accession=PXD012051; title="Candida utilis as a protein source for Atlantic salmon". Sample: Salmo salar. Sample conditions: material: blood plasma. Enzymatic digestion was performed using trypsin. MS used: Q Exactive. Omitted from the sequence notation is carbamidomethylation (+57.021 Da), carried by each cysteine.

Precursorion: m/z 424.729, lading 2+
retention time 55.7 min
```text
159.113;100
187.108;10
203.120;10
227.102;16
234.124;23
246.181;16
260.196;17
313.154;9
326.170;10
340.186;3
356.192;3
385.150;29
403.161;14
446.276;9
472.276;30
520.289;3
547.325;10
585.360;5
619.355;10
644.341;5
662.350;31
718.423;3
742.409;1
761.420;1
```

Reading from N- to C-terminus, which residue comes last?
Lysine (K).

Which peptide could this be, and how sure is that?
SVDTWLK, probability 99%

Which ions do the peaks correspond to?
159.11 [a2], 187.11 [b2], 260.20 [y2], 385.15 [internal-DTW-H2O], 403.16 [internal-DTW], 446.28 [y3], 547.33 [y4], 644.34 [y5-H2O], 662.35 [y5], 761.42 [y6]

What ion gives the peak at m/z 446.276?
What appears at m/z 446.276 is y3, namely the last 3 residues (WLK), charge 1+.